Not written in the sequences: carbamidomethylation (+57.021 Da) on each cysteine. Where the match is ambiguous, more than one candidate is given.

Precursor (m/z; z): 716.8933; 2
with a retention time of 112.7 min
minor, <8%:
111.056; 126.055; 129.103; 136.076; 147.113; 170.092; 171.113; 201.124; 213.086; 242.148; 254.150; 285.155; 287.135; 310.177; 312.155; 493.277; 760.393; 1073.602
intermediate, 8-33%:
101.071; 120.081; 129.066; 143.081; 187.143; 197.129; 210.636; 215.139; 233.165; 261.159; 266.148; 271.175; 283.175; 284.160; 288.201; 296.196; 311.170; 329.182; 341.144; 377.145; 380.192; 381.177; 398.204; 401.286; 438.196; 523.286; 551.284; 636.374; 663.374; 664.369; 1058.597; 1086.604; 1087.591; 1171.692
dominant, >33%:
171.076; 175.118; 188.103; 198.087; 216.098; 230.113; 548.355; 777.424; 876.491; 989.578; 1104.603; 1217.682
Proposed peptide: NTLS[+27.9949]LVNDFIIR (90%)
Molecular formula: C64H105N17O20
Error: -0.1 ppm
Intensity explained: 64%
Order not fixed by the main ion series: N1-T2
Annotated peaks: {"120.081": "imm. F", "175.118": "y1", "187.143": "internal TL-CO", "188.103": "a2", "197.129": "internal TL-H2O", "198.087": "b2-H2O", "215.139": "internal TL", "216.098": "b2", "233.165": "internal FI-CO", "261.159": "internal FI", "271.175": "y2-NH3", "288.201": "y2", "311.170": "b3-H2O", "312.155": "b3-NH3", "329.182": "b3", "377.145": "internal NDF", "401.286": "y3", "548.355": "y4", "663.374": "y5", "664.369": "y5 isotope", "760.393": "y6-NH3", "777.424": "y6", "876.491": "y7", "989.578": "y8", "1104.603": "y9", "1217.682": "y10"}

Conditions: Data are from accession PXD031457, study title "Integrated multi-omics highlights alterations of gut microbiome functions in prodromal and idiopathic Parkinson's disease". The proteins had been digested by trypsin. The peptides were measured on Q Exactive HF.